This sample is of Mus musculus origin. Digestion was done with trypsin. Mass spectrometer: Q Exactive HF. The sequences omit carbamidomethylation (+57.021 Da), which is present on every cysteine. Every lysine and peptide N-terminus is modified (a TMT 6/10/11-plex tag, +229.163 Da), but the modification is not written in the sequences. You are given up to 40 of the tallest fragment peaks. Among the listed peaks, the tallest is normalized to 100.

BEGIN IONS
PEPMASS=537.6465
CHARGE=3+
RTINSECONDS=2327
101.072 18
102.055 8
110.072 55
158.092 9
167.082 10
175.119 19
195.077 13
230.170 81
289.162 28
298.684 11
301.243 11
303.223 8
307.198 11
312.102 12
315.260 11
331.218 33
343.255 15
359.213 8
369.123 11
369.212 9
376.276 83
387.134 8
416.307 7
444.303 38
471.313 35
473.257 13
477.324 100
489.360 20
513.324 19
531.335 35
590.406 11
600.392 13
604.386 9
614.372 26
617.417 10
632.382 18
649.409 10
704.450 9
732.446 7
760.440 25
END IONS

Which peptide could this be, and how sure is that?
TLSTQM(+15.99)NITK
Match confidence: 99%

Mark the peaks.
376.276: y1, 477.324: y2, 590.406: y3, 704.450: y4, 331.218: b1, 444.303: b2, 531.335: b3, 632.382: b4, 760.440: b5, 513.324: b3-18, 614.372: b4-18, 303.223: a1, 416.307: a2, 604.386: a4, 732.446: a5, 101.072: Q immonium, 230.170: intact tag